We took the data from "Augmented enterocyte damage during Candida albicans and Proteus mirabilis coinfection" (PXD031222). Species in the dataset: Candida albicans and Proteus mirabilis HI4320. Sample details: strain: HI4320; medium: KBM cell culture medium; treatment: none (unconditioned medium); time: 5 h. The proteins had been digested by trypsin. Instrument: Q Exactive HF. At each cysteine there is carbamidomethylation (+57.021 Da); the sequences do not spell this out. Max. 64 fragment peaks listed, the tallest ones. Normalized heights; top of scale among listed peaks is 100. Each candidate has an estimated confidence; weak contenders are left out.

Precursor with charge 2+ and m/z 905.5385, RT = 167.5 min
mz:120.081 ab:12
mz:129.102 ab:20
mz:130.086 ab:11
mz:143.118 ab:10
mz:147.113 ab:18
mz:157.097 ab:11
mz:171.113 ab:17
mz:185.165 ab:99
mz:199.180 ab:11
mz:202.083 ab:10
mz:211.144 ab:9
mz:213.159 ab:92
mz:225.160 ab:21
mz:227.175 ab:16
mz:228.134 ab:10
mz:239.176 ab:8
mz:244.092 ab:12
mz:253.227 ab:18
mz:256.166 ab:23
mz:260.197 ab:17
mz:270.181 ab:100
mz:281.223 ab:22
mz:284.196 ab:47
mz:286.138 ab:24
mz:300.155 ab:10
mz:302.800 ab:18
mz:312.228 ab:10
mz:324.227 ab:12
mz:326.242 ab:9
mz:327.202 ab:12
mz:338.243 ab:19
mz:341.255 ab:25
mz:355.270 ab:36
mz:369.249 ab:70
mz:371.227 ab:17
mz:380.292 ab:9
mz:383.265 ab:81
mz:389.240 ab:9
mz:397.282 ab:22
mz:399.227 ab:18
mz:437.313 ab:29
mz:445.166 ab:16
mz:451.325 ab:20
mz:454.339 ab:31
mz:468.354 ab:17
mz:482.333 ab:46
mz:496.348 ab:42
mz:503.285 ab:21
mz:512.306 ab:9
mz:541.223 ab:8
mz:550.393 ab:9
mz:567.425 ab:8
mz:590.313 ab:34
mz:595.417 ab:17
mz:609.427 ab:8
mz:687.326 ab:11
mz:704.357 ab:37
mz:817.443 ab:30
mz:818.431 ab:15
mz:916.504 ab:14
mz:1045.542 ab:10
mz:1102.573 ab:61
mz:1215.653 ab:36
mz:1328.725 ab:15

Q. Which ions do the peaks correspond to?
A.
- 147.113: y1 +K
- 260.197: y2 +L
- 389.240: y3 +E
- 503.285: y4 +N
- 590.313: y5 +S
- 704.357: y6 +N
- 817.443: y7 +I
- 916.504: y8 +V
- 1045.542: y9 +E
- 1102.573: y10 +G
- 1215.653: y11 +L
- 213.159: b2 +VI
- 312.228: b3 +V
- 369.249: b4 +G
- 482.333: b5 +L
- 595.417: b6 +L
- 129.102: y1-H2O
- 130.086: y1-NH3
- 371.227: y3-H2O
- 687.326: y6-NH3
- 185.165: a2
- 341.255: a4
- 454.339: a5
- 567.425: a6
- 143.118: int GL-CO
- 157.097: int VG
- 171.113: int GL
- 199.180: int LL-CO
- 202.083: int NS
- 227.175: int LL
- 228.134: int IN
- 244.092: int NE
- 270.181: int IVG
- 284.196: int GLL
- 286.138: int GEV
- 300.155: int LGE
- 327.202: int VIN
- 383.265: int IVGL
- 397.282: int GLLL
- 445.166: int NSNE

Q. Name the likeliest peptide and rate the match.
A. VIVGLLLGEVINSNELK
Probability: 99%

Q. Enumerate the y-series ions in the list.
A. y1, y2, y3, y4, y5, y6, y7, y8, y9, y10 and y11.

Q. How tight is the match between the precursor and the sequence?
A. The computed m/z is 905.5379; the error is therefore +0.7 ppm.